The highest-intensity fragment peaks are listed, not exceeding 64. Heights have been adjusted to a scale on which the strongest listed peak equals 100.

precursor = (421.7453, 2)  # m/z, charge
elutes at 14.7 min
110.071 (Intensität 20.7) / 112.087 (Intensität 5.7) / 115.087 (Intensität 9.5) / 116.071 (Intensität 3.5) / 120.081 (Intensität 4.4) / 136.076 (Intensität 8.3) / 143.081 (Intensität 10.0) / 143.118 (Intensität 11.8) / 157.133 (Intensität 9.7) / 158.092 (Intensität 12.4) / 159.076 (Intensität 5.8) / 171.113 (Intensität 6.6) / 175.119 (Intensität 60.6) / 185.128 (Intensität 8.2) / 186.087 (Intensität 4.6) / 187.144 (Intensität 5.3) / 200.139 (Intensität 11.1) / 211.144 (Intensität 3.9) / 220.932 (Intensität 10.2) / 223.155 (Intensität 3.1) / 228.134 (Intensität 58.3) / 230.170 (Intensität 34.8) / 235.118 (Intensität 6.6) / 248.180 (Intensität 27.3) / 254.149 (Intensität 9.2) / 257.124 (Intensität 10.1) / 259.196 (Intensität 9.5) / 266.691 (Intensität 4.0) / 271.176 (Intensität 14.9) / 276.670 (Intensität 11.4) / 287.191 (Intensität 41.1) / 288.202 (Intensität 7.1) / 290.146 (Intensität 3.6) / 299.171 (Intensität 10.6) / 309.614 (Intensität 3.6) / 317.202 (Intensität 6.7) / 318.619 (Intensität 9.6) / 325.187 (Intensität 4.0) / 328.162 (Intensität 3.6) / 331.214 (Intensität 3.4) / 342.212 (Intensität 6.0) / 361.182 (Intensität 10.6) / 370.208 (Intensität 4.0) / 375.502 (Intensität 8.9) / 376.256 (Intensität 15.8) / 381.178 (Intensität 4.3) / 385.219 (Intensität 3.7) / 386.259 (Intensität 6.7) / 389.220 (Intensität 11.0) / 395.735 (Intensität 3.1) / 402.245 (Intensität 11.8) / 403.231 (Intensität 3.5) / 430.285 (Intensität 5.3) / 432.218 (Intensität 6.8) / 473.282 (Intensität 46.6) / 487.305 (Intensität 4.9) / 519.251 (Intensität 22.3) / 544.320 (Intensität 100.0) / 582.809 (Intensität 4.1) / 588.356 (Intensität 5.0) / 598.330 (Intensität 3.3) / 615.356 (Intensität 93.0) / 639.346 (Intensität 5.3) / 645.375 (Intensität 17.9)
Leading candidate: GGLAAANLR
Assignment confidence: firm, 99%
Modifications: none | Elemental formula: C35H63N13O11 | Share of listed intensity explained: 58% | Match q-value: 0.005 | Neutral mass: 841.476 Da | Stretches of unproven order: G1-L3
Explained peaks: {"immonium R-NH3": 112.09, "AA-CO internal": 115.09, "AA internal": 143.08, "GL-CO internal": 143.12, "LA-CO internal": 157.13, "y1-NH3": 158.09, "GL internal": 171.11, "y1": 175.12, "LA internal": 185.13, "AN internal": 186.09, "a3": 200.14, "b3": 228.13, "AAN internal": 257.12, "y2-NH3": 271.18, "y2": 288.20, "b4": 299.17, "AAAN internal": 328.16, "a5": 342.21, "b5": 370.21, "y3-NH3": 385.22, "y3": 402.25, "y4": 473.28, "y5": 544.32, "y6-NH3": 598.33, "y6": 615.36}

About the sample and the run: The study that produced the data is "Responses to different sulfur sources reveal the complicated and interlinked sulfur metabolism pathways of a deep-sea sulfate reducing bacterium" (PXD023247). Sample: Oceanidesulfovibrio marinus. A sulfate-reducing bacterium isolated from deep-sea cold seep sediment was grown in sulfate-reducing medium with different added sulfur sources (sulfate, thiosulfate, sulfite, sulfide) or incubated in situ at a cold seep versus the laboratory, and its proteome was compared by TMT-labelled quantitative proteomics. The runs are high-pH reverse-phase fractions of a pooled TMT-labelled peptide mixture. The sample: run type: fraction series; strain: CS1; material: cells. The protease here was trypsin. Setup: Q Exactive Plus, HCD.